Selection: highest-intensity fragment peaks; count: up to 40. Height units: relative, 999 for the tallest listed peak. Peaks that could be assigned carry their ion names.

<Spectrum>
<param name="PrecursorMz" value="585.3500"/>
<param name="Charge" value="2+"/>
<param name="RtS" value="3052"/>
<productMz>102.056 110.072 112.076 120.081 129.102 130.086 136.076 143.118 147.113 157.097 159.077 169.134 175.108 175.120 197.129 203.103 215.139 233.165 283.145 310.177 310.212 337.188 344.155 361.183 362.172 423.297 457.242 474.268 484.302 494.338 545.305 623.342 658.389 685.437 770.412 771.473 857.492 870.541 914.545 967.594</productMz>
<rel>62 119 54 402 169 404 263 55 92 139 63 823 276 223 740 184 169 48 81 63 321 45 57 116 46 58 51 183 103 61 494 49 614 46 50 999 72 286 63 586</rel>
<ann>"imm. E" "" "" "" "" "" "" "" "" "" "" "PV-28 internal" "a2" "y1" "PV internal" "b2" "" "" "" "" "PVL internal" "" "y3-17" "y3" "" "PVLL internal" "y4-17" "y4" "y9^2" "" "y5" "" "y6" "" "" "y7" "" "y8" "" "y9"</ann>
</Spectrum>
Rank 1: TTPVLLAIGER, probability 0.99
Modified residues: none
Elemental formula: C52H92N14O16
Calculated monoisotopic mass: 1168.6816 Da
Share of listed intensity explained: 71%
Bond coverage: 8 of 10
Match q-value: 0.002
Source protein: 26S proteasome non-ATPase regulatory subunit 2 (Rpn1, Q9VW54)
Organism: Drosophila melanogaster
Measured neutral mass: 1168.685 Da
Cleavage: one end was not made by the enzyme
Order taken from the database: G9-E10

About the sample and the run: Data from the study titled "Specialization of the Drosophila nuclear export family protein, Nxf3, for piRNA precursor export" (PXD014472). Source species: Drosophila melanogaster. Conditions of this sample: strain: w1118; material: ovary; genotype: wild type (control); time: 3-5 days old; treatment: Nxf3 immunoprecipitation; extract: anti-Nxf3 immunoprecipitate, on-bead trypsin digest. Digestion: trypsin. The instrument in this experiment was Q Exactive HF; ions were fragmented by HCD.